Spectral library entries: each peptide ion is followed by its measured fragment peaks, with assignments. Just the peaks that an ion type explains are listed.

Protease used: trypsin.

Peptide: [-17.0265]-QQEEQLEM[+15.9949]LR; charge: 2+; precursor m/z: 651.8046
175.120 <78> "y(1)"
223.072 <25> "b(2)-NH3"
240.099 <98> "b(2)"
288.204 <26> "y(2)"
369.139 <100> "b(3)"
435.238 <35> "y(3)"
564.281 <79> "y(4)"
677.366 <35> "y(5)"
805.416 <31> "y(6)"
Confidence: very strong